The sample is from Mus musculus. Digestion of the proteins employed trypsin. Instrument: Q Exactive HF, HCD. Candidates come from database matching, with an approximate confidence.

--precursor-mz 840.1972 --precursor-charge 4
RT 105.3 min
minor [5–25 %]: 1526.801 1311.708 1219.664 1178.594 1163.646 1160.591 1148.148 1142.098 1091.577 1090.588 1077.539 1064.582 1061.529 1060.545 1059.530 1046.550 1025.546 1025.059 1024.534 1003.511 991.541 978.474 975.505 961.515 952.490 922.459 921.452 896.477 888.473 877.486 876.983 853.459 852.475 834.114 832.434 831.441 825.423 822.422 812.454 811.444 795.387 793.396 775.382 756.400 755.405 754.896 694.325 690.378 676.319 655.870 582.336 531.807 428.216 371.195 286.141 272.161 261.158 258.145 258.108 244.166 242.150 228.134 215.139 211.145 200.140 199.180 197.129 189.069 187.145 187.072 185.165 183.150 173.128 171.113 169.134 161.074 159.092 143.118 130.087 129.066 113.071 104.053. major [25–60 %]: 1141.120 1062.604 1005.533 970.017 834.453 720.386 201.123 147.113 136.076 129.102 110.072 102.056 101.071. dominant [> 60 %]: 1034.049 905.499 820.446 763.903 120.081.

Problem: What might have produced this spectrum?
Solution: GMGSTFIVQGVTLGAEGIISEFTPLPREVSHK - confident

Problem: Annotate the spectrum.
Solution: 101.071 [Q immonium], 102.056 [E immonium], 104.053 [M immonium], 110.072 [H immonium], 120.081 [F immonium], 129.066 [int GA], 129.102 [y1-H2O], 130.087 [y1-NH3], 143.118 [int LG-CO], 147.113 [y1], 161.074 [a2], 171.113 [int LG], 173.128 [int VT-CO], 183.150 [int PL-CO], 187.072 [int EG], 187.145 [int TL-CO], 189.069 [b2], 197.129 [int TL-H2O], 200.140 [int VQ-CO], 201.123 [int VT], 211.145 [int PL], 215.139 [int TL], 228.134 [int VQ], 242.150 [int LGA], 258.108 [int GAE], 258.145 [int GVT], 261.158 [int FI], 272.161 [int TLG], 371.195 [int LGAE], 531.807 [y9²⁺], 582.336 [y10²⁺], 655.870 [y11²⁺], 676.319 [b7-H2O], 694.325 [b7], 720.386 [y12²⁺], 754.896 [y13-H2O²⁺], 755.405 [y6], 763.903 [y13²⁺], 775.382 [b8-H2O], 793.396 [b8], 811.444 [y14-H2O²⁺], 820.446 [y14²⁺], 834.453 [y7-H2O], 852.475 [y7], 876.983 [y15²⁺], 877.486 [y15²⁺ M+1], 896.477 [y16-H2O²⁺], 905.499 [y16²⁺], 921.452 [b9], 922.459 [b9 M+1], 961.515 [y17-NH3²⁺], 970.017 [y17²⁺], 978.474 [b10], 1005.533 [y18²⁺], 1025.059 [y19-H2O²⁺], 1025.546 [y19-NH3²⁺], 1034.049 [y19²⁺], 1059.530 [b11-H2O], 1062.604 [y9], 1077.539 [b11], 1090.588 [y20²⁺], 1141.120 [y21²⁺], 1160.591 [b12-H2O], 1163.646 [y10], 1178.594 [b12], 1526.801 [y13]

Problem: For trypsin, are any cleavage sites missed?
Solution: 1 skipped, after R27.

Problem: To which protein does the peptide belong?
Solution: Mitochondrial outer membrane protein SLC25A46 (Slc25a46, Q9CQS4), residues 162 to 193.

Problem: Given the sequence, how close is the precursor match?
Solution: Against the calculated m/z of 840.1932, the error is +4.7 ppm.